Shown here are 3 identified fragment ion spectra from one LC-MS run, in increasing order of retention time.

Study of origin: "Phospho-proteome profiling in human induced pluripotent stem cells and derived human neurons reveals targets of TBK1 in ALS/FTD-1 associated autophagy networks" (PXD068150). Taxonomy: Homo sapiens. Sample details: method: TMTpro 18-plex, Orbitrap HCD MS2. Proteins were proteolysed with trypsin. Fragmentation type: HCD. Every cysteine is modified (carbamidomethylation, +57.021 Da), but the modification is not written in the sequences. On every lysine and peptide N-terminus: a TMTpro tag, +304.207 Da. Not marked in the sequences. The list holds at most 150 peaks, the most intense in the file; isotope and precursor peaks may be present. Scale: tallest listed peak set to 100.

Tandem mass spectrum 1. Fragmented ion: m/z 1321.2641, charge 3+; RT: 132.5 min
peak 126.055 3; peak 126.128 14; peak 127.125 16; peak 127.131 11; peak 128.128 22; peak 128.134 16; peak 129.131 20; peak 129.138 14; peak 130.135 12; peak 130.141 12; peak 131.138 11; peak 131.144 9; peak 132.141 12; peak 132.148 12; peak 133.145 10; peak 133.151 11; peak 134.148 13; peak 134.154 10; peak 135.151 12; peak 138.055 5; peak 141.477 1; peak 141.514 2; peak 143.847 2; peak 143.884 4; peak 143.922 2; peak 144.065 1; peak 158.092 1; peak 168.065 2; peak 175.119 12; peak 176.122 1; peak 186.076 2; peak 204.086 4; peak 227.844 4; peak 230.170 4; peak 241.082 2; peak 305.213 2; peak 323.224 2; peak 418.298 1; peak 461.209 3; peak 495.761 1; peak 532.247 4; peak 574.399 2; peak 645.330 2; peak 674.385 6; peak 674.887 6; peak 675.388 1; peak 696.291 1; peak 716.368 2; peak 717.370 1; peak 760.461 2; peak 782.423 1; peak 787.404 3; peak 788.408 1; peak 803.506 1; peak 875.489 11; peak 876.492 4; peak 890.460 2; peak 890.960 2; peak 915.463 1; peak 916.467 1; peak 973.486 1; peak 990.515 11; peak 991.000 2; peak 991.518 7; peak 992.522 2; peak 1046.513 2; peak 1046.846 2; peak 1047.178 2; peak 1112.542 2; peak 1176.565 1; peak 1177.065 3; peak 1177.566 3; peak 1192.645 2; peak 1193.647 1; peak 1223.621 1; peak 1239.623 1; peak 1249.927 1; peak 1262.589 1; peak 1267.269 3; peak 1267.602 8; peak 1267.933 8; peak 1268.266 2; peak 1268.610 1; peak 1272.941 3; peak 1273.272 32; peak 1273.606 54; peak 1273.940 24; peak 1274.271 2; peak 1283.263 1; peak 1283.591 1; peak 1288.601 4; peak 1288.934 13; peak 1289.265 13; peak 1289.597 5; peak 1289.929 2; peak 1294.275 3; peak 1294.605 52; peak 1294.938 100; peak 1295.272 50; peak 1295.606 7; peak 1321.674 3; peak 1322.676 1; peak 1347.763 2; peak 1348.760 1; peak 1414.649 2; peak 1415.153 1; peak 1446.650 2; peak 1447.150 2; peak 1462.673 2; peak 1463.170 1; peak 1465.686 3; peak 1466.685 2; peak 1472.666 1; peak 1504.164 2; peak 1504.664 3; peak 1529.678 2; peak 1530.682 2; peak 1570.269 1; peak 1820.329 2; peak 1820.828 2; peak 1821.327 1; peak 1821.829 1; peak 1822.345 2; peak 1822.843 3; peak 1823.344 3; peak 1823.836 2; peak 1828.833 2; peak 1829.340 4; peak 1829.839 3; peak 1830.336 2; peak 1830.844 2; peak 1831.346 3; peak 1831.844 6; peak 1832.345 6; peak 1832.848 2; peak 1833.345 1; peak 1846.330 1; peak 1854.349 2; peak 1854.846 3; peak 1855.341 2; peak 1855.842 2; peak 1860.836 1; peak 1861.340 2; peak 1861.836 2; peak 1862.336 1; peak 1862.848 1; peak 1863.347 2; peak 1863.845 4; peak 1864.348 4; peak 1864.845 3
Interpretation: LRGEDDYNM[+15.9949]DENEAES[+79.9663]ETDKQAALAGNDR selected as M+1
Match confidence: 90%
Modifications: oxidation on M9 and phosphorylation on S16; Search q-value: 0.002; Measured neutral mass: 3960.770 Da (M+1 peak)
Interpreted peaks: reporter (126.128); reporter (127.125); reporter (127.131); reporter (128.128); reporter (128.134); reporter (129.131); reporter (129.138); reporter (130.135); reporter (130.141); reporter (131.138); reporter (131.144); reporter (132.141); reporter (132.148); reporter (133.145); reporter (133.151); reporter (134.148); reporter (134.154); reporter (135.151); y(1)-NH3 (158.092); y(1) (175.119); y(1) 13C (176.122); tag ion (305.213); b(1) (418.298); y(4) (461.209); b(6) 2+ (495.761); y(5) (532.247); b(2) (574.399); y(6) (645.330); y(10) 2+ (674.385); y(10) 2+ 13C (674.887); y(10) 2+ 13C2 (675.388); y(7) (716.368); y(7) 13C (717.370); b(4) (760.461); y(12) 2+ (782.423); y(8) (787.404); y(8) 13C (788.408); b(5) (875.489); b(5) 13C (876.492); y(9) (915.463); y(9) 13C (916.467); b(6)-NH3 (973.486); b(6) (990.515); b(6) 13C (991.518); b(6) 13C2 (992.522); y(10) (1347.763); y(10) 13C (1348.760); b(9) (1414.649); b(10)-CH4SO (1465.686); b(10)-CH4SO 13C (1466.685); b(10) (1529.678); b(10) 13C (1530.682)

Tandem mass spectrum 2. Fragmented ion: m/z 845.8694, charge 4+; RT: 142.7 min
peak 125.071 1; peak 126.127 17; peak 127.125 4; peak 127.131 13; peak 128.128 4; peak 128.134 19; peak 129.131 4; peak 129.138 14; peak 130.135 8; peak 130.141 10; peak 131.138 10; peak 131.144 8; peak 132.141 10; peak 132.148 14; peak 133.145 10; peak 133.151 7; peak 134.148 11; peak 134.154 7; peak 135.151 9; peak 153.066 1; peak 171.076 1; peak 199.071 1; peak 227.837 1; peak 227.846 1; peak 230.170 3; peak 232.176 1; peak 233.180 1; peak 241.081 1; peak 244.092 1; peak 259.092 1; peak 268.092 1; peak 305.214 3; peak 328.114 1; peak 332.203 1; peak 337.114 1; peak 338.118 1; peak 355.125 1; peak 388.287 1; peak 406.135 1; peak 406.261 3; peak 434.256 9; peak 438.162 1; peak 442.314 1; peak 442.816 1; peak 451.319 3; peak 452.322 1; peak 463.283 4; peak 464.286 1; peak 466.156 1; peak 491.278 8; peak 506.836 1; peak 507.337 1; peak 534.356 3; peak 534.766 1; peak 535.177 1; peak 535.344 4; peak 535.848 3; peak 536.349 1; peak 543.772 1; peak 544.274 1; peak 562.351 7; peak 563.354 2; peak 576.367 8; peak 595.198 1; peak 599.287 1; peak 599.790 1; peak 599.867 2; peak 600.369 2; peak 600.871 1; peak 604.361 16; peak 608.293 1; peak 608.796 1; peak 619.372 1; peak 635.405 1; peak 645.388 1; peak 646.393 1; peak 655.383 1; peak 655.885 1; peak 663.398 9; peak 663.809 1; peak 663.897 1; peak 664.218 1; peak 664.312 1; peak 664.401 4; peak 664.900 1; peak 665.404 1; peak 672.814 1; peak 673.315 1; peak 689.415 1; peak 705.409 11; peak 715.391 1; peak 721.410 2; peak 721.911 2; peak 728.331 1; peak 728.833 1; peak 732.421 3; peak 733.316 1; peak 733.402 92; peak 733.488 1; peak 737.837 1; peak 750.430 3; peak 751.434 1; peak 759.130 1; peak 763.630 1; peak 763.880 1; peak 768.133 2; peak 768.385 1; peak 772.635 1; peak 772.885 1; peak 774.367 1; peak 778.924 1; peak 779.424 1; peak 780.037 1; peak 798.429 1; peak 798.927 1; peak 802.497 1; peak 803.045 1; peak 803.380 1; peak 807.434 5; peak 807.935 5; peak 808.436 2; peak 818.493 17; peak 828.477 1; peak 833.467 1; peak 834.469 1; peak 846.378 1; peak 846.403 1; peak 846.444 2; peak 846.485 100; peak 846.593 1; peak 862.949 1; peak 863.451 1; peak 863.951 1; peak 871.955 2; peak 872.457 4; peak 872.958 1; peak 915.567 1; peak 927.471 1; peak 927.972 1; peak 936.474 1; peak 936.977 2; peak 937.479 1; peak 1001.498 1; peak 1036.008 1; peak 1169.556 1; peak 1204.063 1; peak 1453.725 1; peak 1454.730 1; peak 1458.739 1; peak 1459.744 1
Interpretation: TGVTST[+79.9663]S[+79.9663]DS[+79.9663]EEEGDDQEGEKK
Match confidence: 85%
Next best: TGVTS[+79.9663]TS[+79.9663]DS[+79.9663]EEEGDDQEGEKK (10%)
The fragments leave the site open.
Modifications: phosphorylation on T6, phosphorylation on S7 and phosphorylation on S9; Precursor mass error: +1.0 ppm; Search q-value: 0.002; Measured neutral mass: 3379.448 Da
Interpreted peaks for the first candidate: reporter (126.127); reporter (127.125); reporter (127.131); reporter (128.128); reporter (128.134); reporter (129.131); reporter (129.138); reporter (130.135); reporter (130.141); reporter (131.138); reporter (131.144); reporter (132.141); reporter (132.148); reporter (133.145); reporter (133.151); reporter (134.148); reporter (134.154); reporter (135.151); tag ion (305.214); b(1) (406.261); y(2) 2+ (442.314); y(2) 2+ 13C (442.816); y(1) (451.319); y(1) 13C (452.322); b(2) (463.283); b(2) 13C (464.286); y(3) 2+ (506.836); y(3) 2+ 13C (507.337); a(3) (534.356); y(4) 2+ (535.344); y(4) 2+ 13C (535.848); y(4) 2+ 13C2 (536.349); b(3) (562.351); b(3) 13C (563.354); y(5) 2+ (599.867); y(5) 2+ 13C (600.369); y(5) 2+ 13C2 (600.871); internal GEK (619.372); a(4) (635.405); b(4)-H2O (645.388); b(4)-H2O 13C (646.393); y(6)-NH3 2+ (655.383); y(6)-NH3 2+ 13C (655.885); b(4) (663.398); y(7) 2+ (721.410); y(7) 2+ 13C (721.911); b(5)-H2O (732.421); b(5) (750.430); b(5) 13C (751.434); y(8) 2+ (778.924); y(8) 2+ 13C (779.424); y(9)-H2O 2+ (798.429); y(9)-NH3 2+ (798.927); y(9) 2+ (807.434); y(9) 2+ 13C (807.935); y(9) 2+ 13C2 (808.436); b(6)-H3PO4 (833.467); b(6)-H3PO4 13C (834.469); y(10)-H2O 2+ (862.949); y(10)-H2O 2+ 13C (863.451); y(10)-H2O 2+ 13C2 (863.951); y(10) 2+ (871.955); y(10) 2+ 13C (872.457); y(10) 2+ 13C2 (872.958); y(11)-H2O 2+ (927.471); y(11)-H2O 2+ 13C (927.972); y(11) 2+ (936.474); y(11) 2+ 13C (936.977); y(11) 2+ 13C2 (937.479)

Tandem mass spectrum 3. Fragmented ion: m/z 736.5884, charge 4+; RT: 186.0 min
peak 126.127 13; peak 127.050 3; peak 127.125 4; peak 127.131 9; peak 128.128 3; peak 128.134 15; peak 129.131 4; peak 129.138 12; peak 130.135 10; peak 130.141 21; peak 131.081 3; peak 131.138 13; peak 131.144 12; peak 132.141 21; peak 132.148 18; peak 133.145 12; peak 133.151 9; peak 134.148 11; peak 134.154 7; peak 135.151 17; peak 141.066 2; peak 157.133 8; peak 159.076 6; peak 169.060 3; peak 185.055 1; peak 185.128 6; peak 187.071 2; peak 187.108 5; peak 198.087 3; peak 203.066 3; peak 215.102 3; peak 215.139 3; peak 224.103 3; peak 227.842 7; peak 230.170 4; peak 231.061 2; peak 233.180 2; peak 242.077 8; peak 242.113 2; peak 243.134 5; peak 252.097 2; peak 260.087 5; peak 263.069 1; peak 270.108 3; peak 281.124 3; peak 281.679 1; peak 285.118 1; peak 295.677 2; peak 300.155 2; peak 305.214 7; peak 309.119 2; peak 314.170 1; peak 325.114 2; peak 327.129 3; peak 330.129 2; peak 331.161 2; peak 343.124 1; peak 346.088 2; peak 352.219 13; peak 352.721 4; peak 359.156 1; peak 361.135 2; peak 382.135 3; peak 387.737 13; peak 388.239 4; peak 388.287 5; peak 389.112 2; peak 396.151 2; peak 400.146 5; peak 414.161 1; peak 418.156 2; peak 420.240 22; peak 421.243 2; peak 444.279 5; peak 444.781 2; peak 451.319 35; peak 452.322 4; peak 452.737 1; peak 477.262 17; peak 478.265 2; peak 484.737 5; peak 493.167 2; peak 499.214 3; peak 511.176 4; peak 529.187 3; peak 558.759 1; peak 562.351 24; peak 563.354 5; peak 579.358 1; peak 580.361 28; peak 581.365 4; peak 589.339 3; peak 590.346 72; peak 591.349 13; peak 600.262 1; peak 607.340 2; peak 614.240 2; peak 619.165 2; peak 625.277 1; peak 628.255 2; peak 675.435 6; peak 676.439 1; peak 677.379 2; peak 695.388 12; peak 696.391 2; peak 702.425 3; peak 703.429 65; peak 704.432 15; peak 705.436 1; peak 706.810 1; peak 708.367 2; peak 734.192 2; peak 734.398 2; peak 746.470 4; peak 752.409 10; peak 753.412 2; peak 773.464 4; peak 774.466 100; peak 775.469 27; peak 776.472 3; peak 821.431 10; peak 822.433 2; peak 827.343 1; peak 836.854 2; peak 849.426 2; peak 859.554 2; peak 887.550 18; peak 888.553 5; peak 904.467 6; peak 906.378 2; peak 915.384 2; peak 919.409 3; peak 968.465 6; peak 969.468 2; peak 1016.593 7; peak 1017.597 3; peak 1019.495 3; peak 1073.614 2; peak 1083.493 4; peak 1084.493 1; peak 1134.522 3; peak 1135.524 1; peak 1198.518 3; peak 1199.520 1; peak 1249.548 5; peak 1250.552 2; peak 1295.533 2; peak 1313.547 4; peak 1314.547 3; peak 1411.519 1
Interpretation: N[+0.9840]GILAIEGTGSDVDDDM[+15.9949]S[+79.9663]GDEK
Match confidence: 90%
Modifications: deamidation on N1, oxidation on M17 and phosphorylation on S18; Precursor mass error: +0.3 ppm; Measured neutral mass: 2942.324 Da
Interpreted peaks: reporter (126.127); reporter (127.125); reporter (127.131); reporter (128.128); reporter (128.134); reporter (129.131); reporter (129.138); reporter (130.135); reporter (130.141); internal GT-CO (131.081); reporter (131.138); reporter (131.144); reporter (132.141); reporter (132.148); reporter (133.145); reporter (133.151); reporter (134.148); reporter (134.154); reporter (135.151); internal GT-H2O (141.066); internal LA-CO (157.133); internal GT (159.076); internal EG-H2O (169.060); internal SD-H2O (185.055); internal LA (185.128); internal EG (187.071); internal DV-CO (187.108); internal SD (203.066); internal DV (215.102); internal IE-CO (215.139); internal DD (231.061); internal GSD-H2O (242.077); internal IE (243.134); internal GSD (260.087); internal DM[+15.9949] (263.069); y(2)-H2O 2+ (281.679); internal IEG (300.155); tag ion (305.214); internal AIE (314.170); internal DVD (330.129); internal DDD (346.088); internal GSDV (359.156); internal TGSD (361.135); b(1) (420.240); b(1) 13C (421.243); y(1) (451.319); y(1) 13C (452.322); b(2) (477.262); b(2) 13C (478.265); y(6)-H3PO4 2+ (484.737); a(3) (562.351); a(3) 13C (563.354); y(2) (580.361); y(2) 13C (581.365); b(3) (590.346); b(3) 13C (591.349); a(4) (675.435); a(4) 13C (676.439); y(3)-H2O (677.379); y(3) (695.388); y(3) 13C (696.391); b(4) (703.429); b(4) 13C (704.432); b(4) 13C2 (705.436); y(10)-H3PO4 2+ (706.810); y(4)-H2O (734.398); a(5) (746.470); y(4) (752.409); y(4) 13C (753.412); b(5) (774.466); b(5) 13C (775.469); b(5) 13C2 (776.472); y(5)-H3PO4 (821.431); y(5)-H3PO4 13C (822.433); a(6) (859.554); b(6) (887.550); b(6) 13C (888.553); y(15)-H3PO4 2+ (915.384); y(5) (919.409); y(6)-H3PO4 (968.465); y(6)-H3PO4 13C (969.468); b(7) (1016.593); b(7) 13C (1017.597); b(8) (1073.614); y(7)-H3PO4 (1083.493); y(7)-H3PO4 13C (1084.493); y(8)-H3PO4 (1198.518); y(8)-H3PO4 13C (1199.520); y(9)-H3PO4 (1313.547); y(9)-H3PO4 13C (1314.547); y(9) (1411.519)